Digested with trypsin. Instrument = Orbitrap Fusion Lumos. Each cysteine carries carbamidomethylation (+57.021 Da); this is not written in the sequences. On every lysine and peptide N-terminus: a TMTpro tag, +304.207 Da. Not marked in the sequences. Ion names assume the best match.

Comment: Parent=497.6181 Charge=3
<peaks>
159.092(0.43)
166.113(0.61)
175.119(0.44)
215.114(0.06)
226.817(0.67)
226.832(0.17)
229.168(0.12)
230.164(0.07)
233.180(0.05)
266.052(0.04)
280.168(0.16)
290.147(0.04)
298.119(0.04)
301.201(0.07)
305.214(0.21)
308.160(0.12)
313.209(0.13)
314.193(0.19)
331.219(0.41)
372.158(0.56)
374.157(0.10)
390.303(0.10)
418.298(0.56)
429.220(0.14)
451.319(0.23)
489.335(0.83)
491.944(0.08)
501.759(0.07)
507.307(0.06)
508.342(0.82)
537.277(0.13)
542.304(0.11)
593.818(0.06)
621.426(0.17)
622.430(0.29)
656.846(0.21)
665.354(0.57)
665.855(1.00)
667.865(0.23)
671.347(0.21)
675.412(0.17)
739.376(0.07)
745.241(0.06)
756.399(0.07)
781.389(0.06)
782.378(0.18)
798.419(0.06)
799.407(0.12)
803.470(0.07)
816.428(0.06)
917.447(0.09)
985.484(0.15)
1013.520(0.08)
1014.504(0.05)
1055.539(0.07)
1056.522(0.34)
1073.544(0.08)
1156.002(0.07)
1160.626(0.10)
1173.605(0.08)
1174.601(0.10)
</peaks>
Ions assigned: 175.119 = y1 +R, 331.219 = y2 +R, 166.113 = y2 2+, 280.168 = y4 2+ +ID, 816.428 = y6 +QE, 501.759 = y7 2+ +W, 1073.544 = y8 +A, 537.277 = y8 2+, 418.298 = b1 +I, 489.335 = b2 +A, 675.412 = b3 +W, 803.470 = b4 +Q, 1160.626 = b7 +EID, 313.209 = y2-H2O, 314.193 = y2-NH3, 429.220 = y3-NH3, 215.114 = y3-NH3 2+, 542.304 = y4-NH3, 671.347 = y5-NH3, 798.419 = y6-H2O, 799.407 = y6-NH3, 985.484 = y7-NH3, 1055.539 = y8-H2O, 1056.522 = y8-NH3, 390.303 = a1, 491.944 = p-NH3 3+, 159.092 = W immonium, 305.214 = whole tag
Potential peptides: {"IAWQEIDRR": "near certain"}
Theoretical neutral mass: 1489.8326 Da
Backbone bonds with an ion: 7 of 8
Measured neutral mass: 1489.832 Da